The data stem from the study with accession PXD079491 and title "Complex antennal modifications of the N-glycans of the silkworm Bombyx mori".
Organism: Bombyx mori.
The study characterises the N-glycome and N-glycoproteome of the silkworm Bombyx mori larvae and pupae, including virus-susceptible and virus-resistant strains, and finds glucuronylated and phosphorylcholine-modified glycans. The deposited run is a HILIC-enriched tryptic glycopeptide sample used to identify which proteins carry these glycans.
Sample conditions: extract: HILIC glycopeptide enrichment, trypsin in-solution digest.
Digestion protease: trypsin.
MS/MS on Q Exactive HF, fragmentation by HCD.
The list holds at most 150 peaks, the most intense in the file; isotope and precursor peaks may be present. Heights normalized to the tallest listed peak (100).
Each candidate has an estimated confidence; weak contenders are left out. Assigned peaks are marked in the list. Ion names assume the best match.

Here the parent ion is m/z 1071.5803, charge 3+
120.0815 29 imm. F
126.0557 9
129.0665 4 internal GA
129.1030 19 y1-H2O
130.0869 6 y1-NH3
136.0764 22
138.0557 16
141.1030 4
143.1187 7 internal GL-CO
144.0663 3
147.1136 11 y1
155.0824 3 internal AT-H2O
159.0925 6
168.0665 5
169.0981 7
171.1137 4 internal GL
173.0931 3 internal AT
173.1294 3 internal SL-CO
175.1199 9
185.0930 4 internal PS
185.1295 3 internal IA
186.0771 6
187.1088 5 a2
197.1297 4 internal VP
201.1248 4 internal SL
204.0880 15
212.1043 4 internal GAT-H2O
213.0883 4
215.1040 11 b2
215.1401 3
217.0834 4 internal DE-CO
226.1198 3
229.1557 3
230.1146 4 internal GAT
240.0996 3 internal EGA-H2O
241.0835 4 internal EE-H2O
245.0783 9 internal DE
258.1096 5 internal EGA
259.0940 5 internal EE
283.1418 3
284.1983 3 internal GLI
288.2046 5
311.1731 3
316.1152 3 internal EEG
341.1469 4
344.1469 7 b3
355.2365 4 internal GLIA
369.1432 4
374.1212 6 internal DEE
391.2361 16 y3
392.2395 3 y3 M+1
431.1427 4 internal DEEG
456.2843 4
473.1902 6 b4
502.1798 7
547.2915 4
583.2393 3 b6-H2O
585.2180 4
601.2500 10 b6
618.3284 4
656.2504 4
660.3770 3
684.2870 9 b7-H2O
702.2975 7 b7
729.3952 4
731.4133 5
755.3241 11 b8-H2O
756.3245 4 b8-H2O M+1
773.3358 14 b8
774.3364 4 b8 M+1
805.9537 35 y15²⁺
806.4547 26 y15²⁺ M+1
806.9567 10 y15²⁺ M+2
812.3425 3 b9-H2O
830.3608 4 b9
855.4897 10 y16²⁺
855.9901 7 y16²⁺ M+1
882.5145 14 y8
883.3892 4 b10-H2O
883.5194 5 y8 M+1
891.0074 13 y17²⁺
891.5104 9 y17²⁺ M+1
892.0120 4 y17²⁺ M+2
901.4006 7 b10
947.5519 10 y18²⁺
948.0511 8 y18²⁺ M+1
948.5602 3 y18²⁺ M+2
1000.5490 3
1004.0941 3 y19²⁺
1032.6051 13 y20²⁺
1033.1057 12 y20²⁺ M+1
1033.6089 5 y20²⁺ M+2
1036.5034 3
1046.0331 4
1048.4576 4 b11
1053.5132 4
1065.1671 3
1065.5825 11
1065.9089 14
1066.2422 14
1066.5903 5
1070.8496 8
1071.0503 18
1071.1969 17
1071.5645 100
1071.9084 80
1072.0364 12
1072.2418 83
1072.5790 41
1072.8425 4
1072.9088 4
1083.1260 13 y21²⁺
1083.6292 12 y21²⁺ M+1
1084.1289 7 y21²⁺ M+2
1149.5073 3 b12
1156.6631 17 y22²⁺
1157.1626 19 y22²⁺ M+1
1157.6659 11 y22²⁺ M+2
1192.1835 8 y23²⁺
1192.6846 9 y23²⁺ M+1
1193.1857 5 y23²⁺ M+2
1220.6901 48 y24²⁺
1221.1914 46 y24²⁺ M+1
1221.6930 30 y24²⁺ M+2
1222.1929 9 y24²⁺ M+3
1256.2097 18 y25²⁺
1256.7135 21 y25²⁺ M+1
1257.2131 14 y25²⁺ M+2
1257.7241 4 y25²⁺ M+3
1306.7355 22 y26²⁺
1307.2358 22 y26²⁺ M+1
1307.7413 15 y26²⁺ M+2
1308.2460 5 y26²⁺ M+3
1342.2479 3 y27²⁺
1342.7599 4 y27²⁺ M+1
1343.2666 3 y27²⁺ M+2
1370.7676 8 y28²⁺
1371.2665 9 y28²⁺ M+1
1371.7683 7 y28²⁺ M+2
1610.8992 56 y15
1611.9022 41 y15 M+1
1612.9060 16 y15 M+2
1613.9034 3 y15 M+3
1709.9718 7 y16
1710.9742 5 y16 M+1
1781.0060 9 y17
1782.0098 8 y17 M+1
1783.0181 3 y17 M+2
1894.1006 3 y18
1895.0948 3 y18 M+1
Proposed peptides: {"VDEEGATAGAFTGLIAVPTSSLSRPPPSLPFK": "99%"}
Elemental formula: C145H230N36O46 | Precursor mass error: +13.2 ppm | Bond coverage: 19 of 31 | Protein match: Chymotrypsin inhibitor CI-8A (Q967V9) | Protein positions: 341-372 | Measured neutral mass: 3211.719 Da